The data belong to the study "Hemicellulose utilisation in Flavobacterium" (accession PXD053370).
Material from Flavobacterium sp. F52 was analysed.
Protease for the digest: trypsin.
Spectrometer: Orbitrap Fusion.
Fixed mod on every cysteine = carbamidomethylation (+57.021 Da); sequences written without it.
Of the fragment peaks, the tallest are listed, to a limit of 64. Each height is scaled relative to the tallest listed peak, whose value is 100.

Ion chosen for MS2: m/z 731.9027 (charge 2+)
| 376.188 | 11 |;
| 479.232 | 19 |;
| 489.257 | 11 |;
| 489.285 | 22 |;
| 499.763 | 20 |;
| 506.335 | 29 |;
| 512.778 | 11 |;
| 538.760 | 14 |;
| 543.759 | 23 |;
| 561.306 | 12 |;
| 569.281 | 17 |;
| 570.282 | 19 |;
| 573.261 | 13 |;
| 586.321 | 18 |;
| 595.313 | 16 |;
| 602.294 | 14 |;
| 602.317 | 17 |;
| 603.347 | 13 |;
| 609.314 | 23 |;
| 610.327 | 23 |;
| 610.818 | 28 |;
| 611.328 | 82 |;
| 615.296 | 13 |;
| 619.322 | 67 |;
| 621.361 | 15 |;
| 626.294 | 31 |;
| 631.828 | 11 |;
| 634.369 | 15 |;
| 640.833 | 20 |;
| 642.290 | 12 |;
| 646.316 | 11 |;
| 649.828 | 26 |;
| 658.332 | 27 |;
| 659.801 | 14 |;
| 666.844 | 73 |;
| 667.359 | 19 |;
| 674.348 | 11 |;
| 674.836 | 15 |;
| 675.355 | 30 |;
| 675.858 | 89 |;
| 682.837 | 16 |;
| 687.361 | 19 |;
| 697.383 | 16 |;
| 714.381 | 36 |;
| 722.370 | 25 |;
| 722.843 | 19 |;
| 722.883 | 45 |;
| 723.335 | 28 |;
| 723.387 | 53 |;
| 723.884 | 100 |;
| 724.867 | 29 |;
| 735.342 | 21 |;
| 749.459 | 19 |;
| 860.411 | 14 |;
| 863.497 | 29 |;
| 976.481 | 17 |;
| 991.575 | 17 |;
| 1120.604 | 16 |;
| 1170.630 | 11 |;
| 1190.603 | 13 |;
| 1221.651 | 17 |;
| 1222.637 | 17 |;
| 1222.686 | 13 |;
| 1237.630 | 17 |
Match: LQTEQNKDFIVK, high, 90%
Modified residues: none
Calculated mass: 1461.7827 Da
Explained intensity: 30%
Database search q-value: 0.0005
Ion assignments: {"611.328": "y10 2+", "666.844": "y11-NH3 2+", "723.387": "precursor-NH3 2+", "675.355": "y11 2+", "863.497": "y7", "506.335": "y4", "543.759": "b9-H2O 2+", "609.314": "b10 2+", "479.232": "b8 2+", "749.459": "y6", "602.317": "y10-H2O 2+", "1221.651": "y10", "1120.604": "y9", "621.361": "y5", "603.347": "y5-H2O", "376.188": "int. DFI"}